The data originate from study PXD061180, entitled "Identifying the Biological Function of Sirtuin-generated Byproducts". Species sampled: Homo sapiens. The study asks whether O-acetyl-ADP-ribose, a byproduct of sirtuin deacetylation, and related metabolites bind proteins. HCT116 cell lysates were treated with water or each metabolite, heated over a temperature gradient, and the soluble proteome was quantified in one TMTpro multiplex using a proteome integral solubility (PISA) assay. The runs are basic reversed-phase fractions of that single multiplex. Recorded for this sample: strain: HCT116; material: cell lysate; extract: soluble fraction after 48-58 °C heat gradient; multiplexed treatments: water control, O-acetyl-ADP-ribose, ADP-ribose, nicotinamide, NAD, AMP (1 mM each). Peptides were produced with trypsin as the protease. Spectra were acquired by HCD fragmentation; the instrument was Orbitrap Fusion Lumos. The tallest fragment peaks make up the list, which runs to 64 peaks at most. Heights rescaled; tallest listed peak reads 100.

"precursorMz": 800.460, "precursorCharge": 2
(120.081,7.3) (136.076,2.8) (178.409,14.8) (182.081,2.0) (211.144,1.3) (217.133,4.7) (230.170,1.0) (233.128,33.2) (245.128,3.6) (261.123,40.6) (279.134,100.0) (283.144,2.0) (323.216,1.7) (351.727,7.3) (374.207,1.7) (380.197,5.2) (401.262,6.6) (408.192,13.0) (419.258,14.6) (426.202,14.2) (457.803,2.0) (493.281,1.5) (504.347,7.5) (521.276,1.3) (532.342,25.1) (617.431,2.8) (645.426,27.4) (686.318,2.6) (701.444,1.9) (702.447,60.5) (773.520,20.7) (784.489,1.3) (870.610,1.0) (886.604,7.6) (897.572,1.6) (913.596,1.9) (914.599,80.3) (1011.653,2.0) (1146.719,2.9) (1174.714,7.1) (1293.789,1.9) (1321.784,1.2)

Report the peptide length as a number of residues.
Residue count: 11.

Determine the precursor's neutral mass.
Neutral mass: 1598.905 Da; formula: (m/z − 1.00728) × 2.

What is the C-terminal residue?
The residue is tyrosine (Y).

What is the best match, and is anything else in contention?
1. [TMTpro]-NIIGVIPYFPY - 99%

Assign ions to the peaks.
120.081: imm F; 136.076: imm Y; 182.081: y1; 211.144: int IP; 217.133: int FP-CO; 245.128: int FP; 261.123: y2-H2O; 279.134: y2; 374.207: int IPY; 408.192: y3-H2O; 419.258: b1; 426.202: y3; 504.347: a2; 521.276: int IPYF; 532.342: b2; 617.431: a3; 645.426: b3; 686.318: y5; 702.447: b4; 784.489: b5-NH3; 886.604: a6; 897.572: b6-NH3; 914.599: b6; 1011.653: b7; 1146.719: a8; 1174.714: b8; 1293.789: a9; 1321.784: b9

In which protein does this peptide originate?
Phosphoribosyl pyrophosphate synthase-associated protein 1 (PRPSAP1, Q14558), residues 91 to 101.

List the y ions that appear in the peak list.
y1, y2, y3 and y5.

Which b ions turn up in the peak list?
b1, b2, b3, b4, b6, b7, b8 and b9.

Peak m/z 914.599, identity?
m/z: 914.599 | Ion: b6 | Description: the first 6 residues (NIIGVI), charge 1+